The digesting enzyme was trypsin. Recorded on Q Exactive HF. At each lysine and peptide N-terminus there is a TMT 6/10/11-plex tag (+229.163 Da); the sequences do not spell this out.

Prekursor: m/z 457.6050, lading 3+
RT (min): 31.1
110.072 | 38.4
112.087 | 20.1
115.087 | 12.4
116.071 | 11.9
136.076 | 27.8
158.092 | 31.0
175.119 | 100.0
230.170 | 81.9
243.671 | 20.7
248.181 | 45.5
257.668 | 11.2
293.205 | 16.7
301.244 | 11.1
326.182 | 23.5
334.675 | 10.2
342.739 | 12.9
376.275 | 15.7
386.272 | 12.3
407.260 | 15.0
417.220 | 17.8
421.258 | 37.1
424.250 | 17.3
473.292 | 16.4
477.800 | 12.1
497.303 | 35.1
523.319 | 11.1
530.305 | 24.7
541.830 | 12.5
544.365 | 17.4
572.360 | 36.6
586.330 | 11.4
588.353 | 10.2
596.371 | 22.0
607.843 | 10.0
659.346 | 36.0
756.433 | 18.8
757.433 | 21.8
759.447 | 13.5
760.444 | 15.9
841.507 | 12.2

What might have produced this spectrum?
RQVVELQNR
Est. probability: 99%

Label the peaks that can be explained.
112.087 is immonium R-17, 158.092 is y1-17, 175.119 is y1, 230.170 is whole tag, 257.668 is b2^2+, 386.272 is b1, 417.220 is y3, 421.258 is b5^2+, 477.800 is b6^2+, 497.303 is b2-17, 530.305 is y4, 541.830 is b7^2+, 596.371 is b3-17, 659.346 is y5, 841.507 is b5

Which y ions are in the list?
y1, y3, y4 and y5.

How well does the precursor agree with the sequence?
Expected m/z 457.6070; deviation -4.5 ppm.

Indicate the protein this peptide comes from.
Protein Hook homolog 3 (HOOK3, A0A9L0SJP7), residues 373 to 381; number of other genes with the same peptide: 1.

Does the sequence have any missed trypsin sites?
1 altogether: after R1.